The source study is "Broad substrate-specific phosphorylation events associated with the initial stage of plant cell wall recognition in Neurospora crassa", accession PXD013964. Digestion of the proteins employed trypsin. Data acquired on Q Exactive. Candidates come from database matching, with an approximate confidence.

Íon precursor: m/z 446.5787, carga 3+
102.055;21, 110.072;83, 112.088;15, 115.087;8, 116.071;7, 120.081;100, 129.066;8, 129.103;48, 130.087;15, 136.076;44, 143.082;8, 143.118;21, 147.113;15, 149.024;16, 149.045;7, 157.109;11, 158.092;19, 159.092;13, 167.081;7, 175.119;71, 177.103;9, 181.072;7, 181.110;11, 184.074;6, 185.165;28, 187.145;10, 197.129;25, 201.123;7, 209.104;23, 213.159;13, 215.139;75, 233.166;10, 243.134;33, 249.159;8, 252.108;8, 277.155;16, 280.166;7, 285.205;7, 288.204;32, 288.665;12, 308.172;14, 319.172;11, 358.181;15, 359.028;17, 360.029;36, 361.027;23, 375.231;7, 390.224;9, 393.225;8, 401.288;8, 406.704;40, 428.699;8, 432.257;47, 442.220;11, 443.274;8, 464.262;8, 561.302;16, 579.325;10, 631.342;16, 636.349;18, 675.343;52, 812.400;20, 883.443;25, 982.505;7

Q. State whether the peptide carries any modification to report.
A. No modifications to list.

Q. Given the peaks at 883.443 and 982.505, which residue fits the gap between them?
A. Spacing 99.062 -> valine (V), residue mass 99.068.

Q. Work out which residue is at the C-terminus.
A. That is arginine (R).

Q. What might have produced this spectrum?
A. IEIVAHNELSGR 99%

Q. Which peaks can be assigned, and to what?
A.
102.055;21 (imm(E)), 110.072;83 (imm(H)), 112.088;15 (imm(R-NH3)), 115.087;8 (unknown), 116.071;7 (unknown), 120.081;100 (unknown), 129.066;8 (unknown), 129.103;48 (unknown), 130.087;15 (unknown), 136.076;44 (unknown), 143.082;8 (unknown), 143.118;21 (unknown), 147.113;15 (unknown), 149.024;16 (unknown), 149.045;7 (unknown), 157.109;11 (y1-H2O), 158.092;19 (y1-NH3), 159.092;13 (unknown), 167.081;7 (unknown), 175.119;71 (y1), 177.103;9 (unknown), 181.072;7 (unknown), 181.110;11 (unknown), 184.074;6 (unknown), 185.165;28 (unknown), 187.145;10 (unknown), 197.129;25 (unknown), 201.123;7 (unknown), 209.104;23 (unknown), 213.159;13 (unknown), 215.139;75 (a2), 233.166;10 (unknown), 243.134;33 (b2), 249.159;8 (unknown), 252.108;8 (unknown), 277.155;16 (unknown), 280.166;7 (unknown), 285.205;7 (unknown), 288.204;32 (unknown), 288.665;12 (unknown), 308.172;14 (int. VAH), 319.172;11 (y3), 358.181;15 (unknown), 359.028;17 (unknown), 360.029;36 (unknown), 361.027;23 (unknown), 375.231;7 (unknown), 390.224;9 (unknown), 393.225;8 (unknown), 401.288;8 (unknown), 406.704;40 (y7++), 428.699;8 (unknown), 432.257;47 (y4), 442.220;11 (y8++), 443.274;8 (unknown), 464.262;8 (unknown), 561.302;16 (y5), 579.325;10 (unknown), 631.342;16 (unknown), 636.349;18 (unknown), 675.343;52 (y6), 812.400;20 (y7), 883.443;25 (y8), 982.505;7 (y9)

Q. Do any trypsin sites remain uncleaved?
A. The peptide contains none.